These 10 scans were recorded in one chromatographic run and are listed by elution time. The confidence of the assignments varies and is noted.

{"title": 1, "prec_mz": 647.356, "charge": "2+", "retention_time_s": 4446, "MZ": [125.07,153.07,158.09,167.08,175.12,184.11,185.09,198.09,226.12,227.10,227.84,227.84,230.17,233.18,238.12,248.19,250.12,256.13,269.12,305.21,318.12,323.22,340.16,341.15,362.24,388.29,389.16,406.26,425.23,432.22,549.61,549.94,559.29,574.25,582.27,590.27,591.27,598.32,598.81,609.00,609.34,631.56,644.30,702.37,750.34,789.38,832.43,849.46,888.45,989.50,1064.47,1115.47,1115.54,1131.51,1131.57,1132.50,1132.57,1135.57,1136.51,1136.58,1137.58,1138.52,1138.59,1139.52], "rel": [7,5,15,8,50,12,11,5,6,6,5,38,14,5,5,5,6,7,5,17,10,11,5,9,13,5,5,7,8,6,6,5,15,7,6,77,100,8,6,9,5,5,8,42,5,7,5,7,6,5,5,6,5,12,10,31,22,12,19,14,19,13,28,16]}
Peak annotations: 175.12: y1 +R; 559.29: y6; 789.38: y8 +TE; 888.45: y9 +V; 406.26: b1 +(tmtpro)-T; 849.46: b6; 158.09: y1-17; 305.21: whole tag
Plausible peptides:
  (tmtpro)-TVTEGGAAQR (strong, 90%)
Calculated monoisotopic mass: 1292.7009 Da; Matched intensity: 14%; Backbone bonds with an ion: 5 of 9; Protein match: Neurabin-1 (PPP1R9A, Q9ULJ8)

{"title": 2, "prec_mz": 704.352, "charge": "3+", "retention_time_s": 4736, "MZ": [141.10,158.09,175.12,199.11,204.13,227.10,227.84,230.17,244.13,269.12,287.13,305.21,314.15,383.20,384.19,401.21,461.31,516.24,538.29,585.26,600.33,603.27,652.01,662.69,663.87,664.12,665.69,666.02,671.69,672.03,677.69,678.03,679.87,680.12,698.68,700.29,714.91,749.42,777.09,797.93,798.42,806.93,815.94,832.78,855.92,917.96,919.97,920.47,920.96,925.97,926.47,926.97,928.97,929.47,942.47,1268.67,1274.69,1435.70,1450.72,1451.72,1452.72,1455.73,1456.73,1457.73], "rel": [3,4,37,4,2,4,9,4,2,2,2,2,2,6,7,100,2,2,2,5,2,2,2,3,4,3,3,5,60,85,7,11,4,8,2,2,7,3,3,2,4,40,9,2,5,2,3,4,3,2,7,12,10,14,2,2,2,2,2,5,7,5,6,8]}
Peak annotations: 175.12: y1 +R; 401.21: y3 +PE; 516.24: y4 +D; 461.31: b1 +(tmtpro)-R; 714.91: b6(2+); 855.92: b8(2+) +S(ph)D; 158.09: y1-17; 287.13: y2-17; 383.20: y3-18; 384.19: y3-17; 585.26: y5-98; 700.29: y6-98; 749.42: b7-98(2+); 806.93: b8-98(2+); 919.97: b10-98(2+); 671.69: precursor-98(3+); 698.68: precursor-17(3+); 199.11: int. PE-28; 227.10: int. PE; 305.21: whole tag; 672.03: precursor-98(3+) isotope; 920.47: b10-98(2+) isotope
Plausible peptides:
  (tmtpro)-RK(tmtpro)YQEDS(ph)DPER (very strong, 99%)
Calculated monoisotopic mass: 2110.0341 Da; Matched intensity: 67%; Backbone bonds with an ion: 5 of 10; Protein match: RNA demethylase ALKBH5 (ALKBH5, Q6P6C2)

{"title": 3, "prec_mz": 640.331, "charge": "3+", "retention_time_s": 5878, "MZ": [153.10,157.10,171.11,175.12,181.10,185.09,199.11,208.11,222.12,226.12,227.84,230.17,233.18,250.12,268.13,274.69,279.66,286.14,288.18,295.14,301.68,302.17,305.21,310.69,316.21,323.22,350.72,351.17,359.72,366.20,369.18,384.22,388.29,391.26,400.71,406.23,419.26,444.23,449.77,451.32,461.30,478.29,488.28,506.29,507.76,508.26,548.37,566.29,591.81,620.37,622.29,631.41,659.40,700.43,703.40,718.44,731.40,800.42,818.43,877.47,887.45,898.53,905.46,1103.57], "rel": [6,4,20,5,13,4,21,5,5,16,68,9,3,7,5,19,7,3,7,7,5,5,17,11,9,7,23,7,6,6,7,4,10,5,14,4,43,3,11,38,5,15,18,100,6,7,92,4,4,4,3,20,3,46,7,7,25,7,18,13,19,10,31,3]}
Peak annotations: 451.32: y1 +K(tmtpro); 548.37: y2 +P; 274.69: y2(2+); 507.76: y6(2+); 419.26: b1 +(tmtpro)-N; 506.29: b2 +S; 731.40: b4 +PQ; 818.43: b5 +S; 905.46: b6 +S; 1103.57: b8 +PT; 631.41: y3-98; 316.21: y3-98(2+); 718.44: y4-98; 359.72: y4-98(2+); 488.28: b2-18; 800.42: b5-18; 887.45: b6-18; 391.26: a1; 478.29: a2; 703.40: a4; 877.47: a6; 157.10: int. SP-28; 171.11: int. PT-28; 181.10: int. PT-18; 185.09: int. SP; 199.11: int. PT; 226.12: int. PQ; 268.13: int. SPT-18; 286.14: int. SPT; 305.21: whole tag; 508.26: y6(2+) isotope
Plausible peptides:
  (tmtpro)-NSPQSSPTST(ph)PK(tmtpro) (very strong, 98%)
Calculated monoisotopic mass: 1917.9694 Da; Matched intensity: 65%; Backbone bonds with an ion: 8 of 11; Protein match: Influenza virus NS1A-binding protein (IVNS1ABP, Q9Y6Y0)

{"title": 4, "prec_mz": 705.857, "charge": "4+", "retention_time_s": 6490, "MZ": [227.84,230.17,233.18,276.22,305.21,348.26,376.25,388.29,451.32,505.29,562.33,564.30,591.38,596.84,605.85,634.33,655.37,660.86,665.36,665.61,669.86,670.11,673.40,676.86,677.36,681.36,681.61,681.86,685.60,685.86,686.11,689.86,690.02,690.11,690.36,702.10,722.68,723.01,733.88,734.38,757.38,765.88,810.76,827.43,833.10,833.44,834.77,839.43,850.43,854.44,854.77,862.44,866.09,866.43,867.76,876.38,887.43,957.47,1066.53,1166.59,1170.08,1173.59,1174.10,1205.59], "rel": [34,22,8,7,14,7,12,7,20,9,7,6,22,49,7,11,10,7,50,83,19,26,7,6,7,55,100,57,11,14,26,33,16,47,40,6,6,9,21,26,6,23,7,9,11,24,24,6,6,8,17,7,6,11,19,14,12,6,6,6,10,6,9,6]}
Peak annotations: 451.32: y1 +K(tmtpro); 655.37: y3 +GM(ox); 827.43: y5 +GD; 765.88: y11(2+); 376.25: b1 +(tmtpro)-A; 505.29: b2 +E; 634.33: b3 +E; 562.33: b5(2+) +GK(tmtpro); 564.30: b9(3+); 722.68: b14(3+); 591.38: y3-64; 1066.53: y8-64; 733.88: y11-64(2+); 1174.10: y16-98(2+); 596.84: b6-98(2+); 348.26: a1; 681.36: precursor-98(4+); 689.86: precursor-64(4+); 305.21: whole tag; 681.61: precursor-98(4+) isotope; 681.86: precursor-98(4+) 2nd isotope; 690.11: precursor-64(4+) isotope; 690.36: precursor-64(4+) 2nd isotope; 723.01: b14(3+) isotope; 734.38: y11-64(2+) isotope
Plausible peptides:
  (tmtpro)-AEEGK(tmtpro)S(ph)PFRESSGDGM(ox)K(tmtpro) (very strong, 98%)
Calculated monoisotopic mass: 2819.3983 Da; Matched intensity: 51%; Backbone bonds with an ion: 9 of 16; Protein match: Zinc finger protein 609 (ZNF609, O15014)

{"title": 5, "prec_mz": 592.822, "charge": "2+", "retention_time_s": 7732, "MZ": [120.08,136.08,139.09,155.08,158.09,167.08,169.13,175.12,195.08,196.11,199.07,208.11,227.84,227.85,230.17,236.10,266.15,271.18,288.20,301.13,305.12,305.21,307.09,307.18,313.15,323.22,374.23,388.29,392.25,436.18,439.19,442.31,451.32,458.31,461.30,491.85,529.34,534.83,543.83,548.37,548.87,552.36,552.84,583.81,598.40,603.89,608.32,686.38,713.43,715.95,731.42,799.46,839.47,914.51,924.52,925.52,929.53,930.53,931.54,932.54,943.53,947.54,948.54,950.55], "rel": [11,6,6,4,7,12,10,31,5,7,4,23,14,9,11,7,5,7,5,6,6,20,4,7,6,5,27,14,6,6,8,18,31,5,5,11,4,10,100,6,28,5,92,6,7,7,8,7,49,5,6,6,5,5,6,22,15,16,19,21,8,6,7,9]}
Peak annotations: 175.12: y1 +R; 288.20: y2 +L; 458.31: y4 +GI; 529.34: y5 +A; 713.43: y7 +PS; 158.09: y1-17; 271.18: y2-17; 686.38: b5-98; 799.46: b6-98; 543.83: precursor-98(2+); 583.81: precursor-18(2+); 313.15: int. PSAG; 305.21: whole tag
Plausible peptides:
  (tmtpro)-S(ph)PSAGILR (very strong, 98%)
Calculated monoisotopic mass: 1183.6287 Da; Matched intensity: 30%; Backbone bonds with an ion: 5 of 7; Protein match: Cell division cycle-associated protein 3 (CDCA3, Q99618)

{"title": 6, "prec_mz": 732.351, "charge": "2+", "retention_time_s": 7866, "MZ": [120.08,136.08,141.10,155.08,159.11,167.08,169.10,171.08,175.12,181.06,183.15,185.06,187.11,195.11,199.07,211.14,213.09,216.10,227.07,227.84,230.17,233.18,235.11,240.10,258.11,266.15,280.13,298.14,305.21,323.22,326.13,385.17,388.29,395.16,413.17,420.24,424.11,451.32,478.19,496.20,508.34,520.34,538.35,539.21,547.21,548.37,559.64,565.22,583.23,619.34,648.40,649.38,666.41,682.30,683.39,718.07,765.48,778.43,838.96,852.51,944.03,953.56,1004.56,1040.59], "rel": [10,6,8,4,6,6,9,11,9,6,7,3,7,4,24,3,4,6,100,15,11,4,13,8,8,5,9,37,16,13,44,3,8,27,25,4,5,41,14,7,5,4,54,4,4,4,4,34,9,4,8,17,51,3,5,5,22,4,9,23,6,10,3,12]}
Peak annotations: 451.32: y1 +K(tmtpro); 538.35: y2 +S; 666.41: y3 +Q; 765.48: y4 +V; 852.51: y5 +S; 953.56: y6 +T; 1040.59: y7 +S; 424.11: b3 +(ac)-S(ph)DV; 520.34: y2-18; 648.40: y3-18; 649.38: y3-17; 619.34: y9-17(2+); 227.07: b2-98; 326.13: b3-98; 413.17: b4-98; 159.11: int. VS-28; 169.10: int. VS-18; 187.11: int. VS; 216.10: int. QS; 305.21: whole tag
Plausible peptides:
  (ac)-S(ph)DVSTSVQSK(tmtpro) (very strong, 99%)
Calculated monoisotopic mass: 1462.6877 Da; Matched intensity: 54%; Backbone bonds with an ion: 7 of 9; Protein match: LINE-1 type transposase domain-containing protein 1 (L1TD1, Q5T7N2)

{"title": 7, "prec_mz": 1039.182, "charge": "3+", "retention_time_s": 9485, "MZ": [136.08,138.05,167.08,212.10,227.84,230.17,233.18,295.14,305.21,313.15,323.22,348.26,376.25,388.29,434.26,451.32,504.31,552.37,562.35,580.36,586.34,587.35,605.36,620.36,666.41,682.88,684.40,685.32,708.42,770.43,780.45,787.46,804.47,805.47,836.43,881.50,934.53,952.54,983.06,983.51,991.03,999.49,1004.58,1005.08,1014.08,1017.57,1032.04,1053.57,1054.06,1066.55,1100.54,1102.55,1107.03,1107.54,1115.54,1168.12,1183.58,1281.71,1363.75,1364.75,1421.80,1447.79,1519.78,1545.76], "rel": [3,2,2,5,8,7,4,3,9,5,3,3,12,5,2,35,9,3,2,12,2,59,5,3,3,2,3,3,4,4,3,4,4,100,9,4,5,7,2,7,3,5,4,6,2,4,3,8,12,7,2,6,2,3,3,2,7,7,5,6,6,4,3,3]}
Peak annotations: 451.32: y1 +K(tmtpro); 552.37: y2 +T; 666.41: y3 +N; 780.45: y4 +N; 881.50: y5 +T; 952.54: y6 +A; 1363.75: y10; 434.26: b1 +(tmtpro)-E; 620.36: b3 +SV; 836.43: b5 +TD; 999.49: b6 +Y; 1100.54: b7 +T; 934.53: y6-18; 1183.58: b8-98; 136.08: immonium Y; 305.21: whole tag; 1364.75: y10 isotope
Plausible peptides:
  (tmtpro)-ESVTDYTT(ph)PSSSLPNTVATNNTK(tmtpro) (weak, 60%)
  (tmtpro)-ESVTDYTTPSSS(ph)LPNTVATNNTK(tmtpro) (very weak, 15%)
  (tmtpro)-ESVTDYTTPSS(ph)SLPNTVATNNTK(tmtpro) (very weak, 10%)
  (tmtpro)-ESVTDYTTPS(ph)SSLPNTVATNNTK(tmtpro) (very weak, 10%)
Protein match: Protein PRRC2C (PRRC2C, Q9Y520)

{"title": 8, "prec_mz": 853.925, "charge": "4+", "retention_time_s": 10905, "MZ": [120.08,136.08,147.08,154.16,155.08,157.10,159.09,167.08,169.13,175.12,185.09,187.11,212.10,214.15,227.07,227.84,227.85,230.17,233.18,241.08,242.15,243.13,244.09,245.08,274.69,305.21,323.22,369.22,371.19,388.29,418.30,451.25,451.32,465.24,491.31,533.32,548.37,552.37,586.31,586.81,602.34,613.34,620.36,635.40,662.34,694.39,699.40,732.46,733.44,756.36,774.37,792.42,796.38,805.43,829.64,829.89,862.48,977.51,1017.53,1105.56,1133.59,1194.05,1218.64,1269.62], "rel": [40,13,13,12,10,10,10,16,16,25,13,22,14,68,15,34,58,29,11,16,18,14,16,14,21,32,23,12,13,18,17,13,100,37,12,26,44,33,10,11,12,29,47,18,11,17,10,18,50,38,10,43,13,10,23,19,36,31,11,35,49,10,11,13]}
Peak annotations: 451.32: y1 +K(tmtpro); 552.37: y2 +T; 699.40: y3 +M(ox); 418.30: b1 +(tmtpro)-I; 533.32: b2 +D; 620.36: b3 +S; 733.44: b4 +L; 862.48: b5 +E; 977.51: b6 +D; 1105.56: b7 +Q; 1218.64: b8 +I; 635.40: y3-64; 602.34: b3-18; 371.19: int. QIE; 120.08: immonium F; 305.21: whole tag
Plausible peptides:
  (tmtpro)-IDSLEDQIEEFS(ph)K(tmtpro)DTM(ox)QM(ox)TK(tmtpro) (weak, 50%)
  (tmtpro)-IDSLEDQIEEFSK(tmtpro)DT(ph)M(ox)QM(ox)TK(tmtpro) (weak, 45%)
Protein match: LINE-1 type transposase domain-containing protein 1 (L1TD1, Q5T7N2)

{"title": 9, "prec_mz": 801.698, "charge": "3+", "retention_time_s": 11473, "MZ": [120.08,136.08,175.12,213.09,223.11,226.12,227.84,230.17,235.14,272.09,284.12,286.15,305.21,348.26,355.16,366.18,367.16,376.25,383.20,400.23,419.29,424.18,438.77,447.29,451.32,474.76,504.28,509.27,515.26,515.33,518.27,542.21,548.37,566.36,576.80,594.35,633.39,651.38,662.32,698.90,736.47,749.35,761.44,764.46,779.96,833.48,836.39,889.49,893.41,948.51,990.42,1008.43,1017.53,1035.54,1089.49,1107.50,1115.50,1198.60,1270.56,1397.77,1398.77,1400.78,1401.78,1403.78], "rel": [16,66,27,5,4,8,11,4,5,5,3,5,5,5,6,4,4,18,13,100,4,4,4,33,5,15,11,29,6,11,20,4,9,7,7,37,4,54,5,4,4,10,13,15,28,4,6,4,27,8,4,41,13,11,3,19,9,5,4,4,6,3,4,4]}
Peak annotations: 175.12: y1 +R; 400.23: y3 +PQ; 515.26: y4 +D; 662.32: y5 +F; 749.35: y6 +S; 836.39: y7 +S; 893.41: y8 +G; 1008.43: y9 +D; 1107.50: y10 +V; 1270.56: y11 +Y; 376.25: b1 +(tmtpro)-A; 447.29: b2 +A; 594.35: b3 +F; 651.38: b4 +G; 764.46: b5 +I; 286.15: y2-17; 383.20: y3-17; 366.18: y6-18(2+); 990.42: y9-18; 1089.49: y10-18; 833.48: b6-98; 948.51: b7-98; 1035.54: b8-98; 1115.50: b8-18; 1198.60: b9-98; 348.26: a1; 419.29: a2; 566.36: a3; 736.47: a5; 213.09: int. DP; 226.12: int. PQ; 120.08: immonium F; 136.08: immonium Y; 305.21: whole tag
Plausible peptides:
  (tmtpro)-AAFGIS(ph)DSYVDGSSFDPQR (very strong, 98%)
Calculated monoisotopic mass: 2402.0752 Da; Matched intensity: 70%; Backbone bonds with an ion: 15 of 18; Protein match: Serine/arginine repetitive matrix protein 2 (SRRM2, Q9UQ35)

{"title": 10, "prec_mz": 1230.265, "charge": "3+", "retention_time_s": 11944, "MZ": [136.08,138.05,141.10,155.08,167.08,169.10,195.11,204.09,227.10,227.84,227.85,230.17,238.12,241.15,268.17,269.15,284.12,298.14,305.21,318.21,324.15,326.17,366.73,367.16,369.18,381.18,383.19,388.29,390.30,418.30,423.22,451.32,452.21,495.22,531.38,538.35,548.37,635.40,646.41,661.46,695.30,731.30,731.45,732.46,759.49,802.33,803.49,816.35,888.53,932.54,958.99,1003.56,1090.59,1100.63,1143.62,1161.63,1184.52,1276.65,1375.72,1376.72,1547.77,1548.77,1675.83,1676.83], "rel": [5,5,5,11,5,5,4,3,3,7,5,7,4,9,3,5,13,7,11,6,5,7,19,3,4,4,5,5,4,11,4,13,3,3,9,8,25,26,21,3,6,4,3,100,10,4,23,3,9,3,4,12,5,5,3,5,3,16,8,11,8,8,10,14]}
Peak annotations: 451.32: y1 +K(tmtpro); 538.35: y2 +S; 635.40: y3 +P; 318.21: y3(2+); 732.46: y4 +P; 366.73: y4(2+); 803.49: y5 +A; 932.54: y6 +E; 1100.63: y8 +PA; 418.30: b1 +(tmtpro)-L; 531.38: b2 +I; 646.41: b3 +D; 759.49: b4 +L; 888.53: b5 +E; 1003.56: b6 +D; 1090.59: b7 +S; 1161.63: b8 +A; 1276.65: b9 +D; 1375.72: b10 +V; 1547.77: b12 +GD; 1675.83: b13 +Q; 1143.62: b8-18; 390.30: a1; 141.10: int. PA-28; 155.08: int. PG; 169.10: int. PA; 195.11: int. PP; 284.12: int. PGE; 298.14: int. PAE; 369.18: int. PAEA; 383.19: int. PGEV; 136.08: immonium Y; 305.21: whole tag; 1376.72: b10 isotope; 1548.77: b12 isotope; 1676.83: b13 isotope
Plausible peptides:
  (tmtpro)-LIDLEDSADVGDQPGEVGYSGS(ph)PAEAPPSK(tmtpro) (moderate, 70%)
  (tmtpro)-LIDLEDSADVGDQPGEVGYS(ph)GSPAEAPPSK(tmtpro) (very weak, 25%)
Protein match: RalBP1-associated Eps domain-containing protein 1 (REPS1, Q96D71)

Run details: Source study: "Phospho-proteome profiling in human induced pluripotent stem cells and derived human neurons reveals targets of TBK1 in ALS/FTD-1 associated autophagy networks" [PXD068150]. Material from Homo sapiens was analysed. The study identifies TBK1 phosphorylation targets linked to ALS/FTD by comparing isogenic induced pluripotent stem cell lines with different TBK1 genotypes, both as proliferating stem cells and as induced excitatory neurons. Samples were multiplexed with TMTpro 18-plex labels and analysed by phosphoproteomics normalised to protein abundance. The sample: method: TMTpro 18-plex, Orbitrap HCD MS2. The digestion used trypsin. Peptide fragmentation: HCD.